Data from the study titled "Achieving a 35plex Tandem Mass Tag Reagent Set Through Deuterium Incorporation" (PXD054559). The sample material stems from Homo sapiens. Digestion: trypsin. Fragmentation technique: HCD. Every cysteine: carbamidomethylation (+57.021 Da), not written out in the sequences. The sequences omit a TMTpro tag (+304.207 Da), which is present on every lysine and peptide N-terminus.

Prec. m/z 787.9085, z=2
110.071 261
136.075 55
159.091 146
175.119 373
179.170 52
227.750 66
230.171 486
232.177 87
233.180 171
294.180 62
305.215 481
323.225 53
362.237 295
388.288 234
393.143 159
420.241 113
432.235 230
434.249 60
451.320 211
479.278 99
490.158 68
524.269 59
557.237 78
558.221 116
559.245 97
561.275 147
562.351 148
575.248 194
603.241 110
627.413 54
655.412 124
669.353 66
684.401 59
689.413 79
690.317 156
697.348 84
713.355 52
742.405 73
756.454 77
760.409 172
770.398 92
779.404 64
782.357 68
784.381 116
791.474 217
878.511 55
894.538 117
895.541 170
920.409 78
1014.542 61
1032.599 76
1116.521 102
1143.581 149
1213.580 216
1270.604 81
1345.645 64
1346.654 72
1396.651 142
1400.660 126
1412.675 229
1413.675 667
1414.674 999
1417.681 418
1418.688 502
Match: GPPVTEEEWAR
Confidence in the match: 99%
Elemental formula: C64[13C]7H108N16[15N]2O22 | Calculated monoisotopic mass: 1573.8061 Da | Intensity explained: 27% | Bonds covered: 8 of 10 | Species: Homo sapiens | Residues the ladder does not order: P3-V4, W9-A10
What each peak is:
110.071 261 unknown
136.075 55 unknown
159.091 146 Imm-W
175.119 373 y1+
179.170 52 unknown
227.750 66 unknown
230.171 486 unknown
232.177 87 unknown
233.180 171 unknown
294.180 62 internal-PPV
305.215 481 intact tag
323.225 53 unknown
362.237 295 b1+
388.288 234 unknown
393.143 159 unknown
420.241 113 unknown
432.235 230 y3+
434.249 60 unknown
451.320 211 unknown
479.278 99 unknown
490.158 68 unknown
524.269 59 internal-PPVTE
557.237 78 unknown
558.221 116 unknown
559.245 97 unknown
561.275 147 y4+
562.351 148 unknown
575.248 194 unknown
603.241 110 unknown
627.413 54 a4+
655.412 124 b4+
669.353 66 unknown
684.401 59 unknown
689.413 79 unknown
690.317 156 y5+
697.348 84 unknown
713.355 52 unknown
742.405 73 unknown
756.454 77 b5+
760.409 172 unknown
770.398 92 unknown
779.404 64 precursor-NH3++
782.357 68 unknown
784.381 116 unknown
791.474 217 unknown
878.511 55 unknown
894.538 117 unknown
895.541 170 unknown
920.409 78 y7+
1014.542 61 b7+
1032.599 76 unknown
1116.521 102 y9+
1143.581 149 b8+
1213.580 216 y10+
1270.604 81 unknown
1345.645 64 unknown
1346.654 72 unknown
1396.651 142 unknown
1400.660 126 unknown
1412.675 229 unknown
1413.675 667 unknown
1414.674 999 unknown
1417.681 418 unknown
1418.688 502 unknown